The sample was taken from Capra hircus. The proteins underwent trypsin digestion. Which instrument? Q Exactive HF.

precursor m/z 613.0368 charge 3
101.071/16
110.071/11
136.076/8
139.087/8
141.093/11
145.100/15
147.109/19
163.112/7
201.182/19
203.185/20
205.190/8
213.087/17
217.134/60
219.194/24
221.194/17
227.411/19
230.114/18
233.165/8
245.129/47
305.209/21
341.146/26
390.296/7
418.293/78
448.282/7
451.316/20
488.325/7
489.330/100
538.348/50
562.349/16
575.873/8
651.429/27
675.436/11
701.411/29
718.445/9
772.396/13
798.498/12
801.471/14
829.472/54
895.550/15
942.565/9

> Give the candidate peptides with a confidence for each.
(itraq8)-LAPDQIPFISK(itraq8)
Match probability: 99%

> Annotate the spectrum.
489.33 [b2], 418.29 [b1], 217.13 [int PF-CO], 829.47 [b5], 538.35 [y2], 245.13 [int PF], 701.41 [b4], 651.43 [y3], 341.15 [int PDQ], 305.21 [intact tag], 451.32 [y1], 213.09 [int PD], 101.07 [imm. Q], 895.55 [y5], 801.47 [a5], 798.50 [y4], 390.30 [a1], 448.28 [y5²⁺]

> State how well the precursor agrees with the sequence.
Calculation gives m/z 613.0396, hence an error of -4.6 ppm.